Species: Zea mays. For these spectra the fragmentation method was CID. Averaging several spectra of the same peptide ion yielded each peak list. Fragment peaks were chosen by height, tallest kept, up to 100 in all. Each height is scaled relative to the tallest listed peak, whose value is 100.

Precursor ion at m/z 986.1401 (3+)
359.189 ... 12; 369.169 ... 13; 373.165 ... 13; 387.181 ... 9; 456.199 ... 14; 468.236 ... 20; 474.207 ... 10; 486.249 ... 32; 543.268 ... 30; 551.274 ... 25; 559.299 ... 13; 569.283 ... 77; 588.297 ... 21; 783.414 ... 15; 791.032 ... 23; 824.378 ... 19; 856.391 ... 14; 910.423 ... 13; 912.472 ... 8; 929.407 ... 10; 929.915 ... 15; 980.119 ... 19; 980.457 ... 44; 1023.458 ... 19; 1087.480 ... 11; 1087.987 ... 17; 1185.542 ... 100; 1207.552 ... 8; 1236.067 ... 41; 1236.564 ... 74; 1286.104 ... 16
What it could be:
- IDGTVTPVQSTPTTVSTYDHPTDPDSPK, 90%
Monoisotopic mass: 2955.3985 Da
Cleavages seen: 8 of 27
Stretches of unproven order: I1-T4, P7-V8, S10-T11, P12-H20, P21-D23, P24-K28
Marked peaks:
359.189: a4
369.169: b4-H2O
373.165: int DGTV
387.181: b4
468.236: b5-H2O
486.249: b5
543.268: y5
569.283: b6-H2O
783.414: b8
856.391: y8
929.407: y17++
929.915: y17++ isotope
980.119: precursor-H2O+++
980.457: precursor-NH3+++
1023.458: y19++
1087.480: y20++
1087.987: y20++ isotope
1185.542: y22++
1207.552: b23++
1236.067: y23++
1236.564: y23++ isotope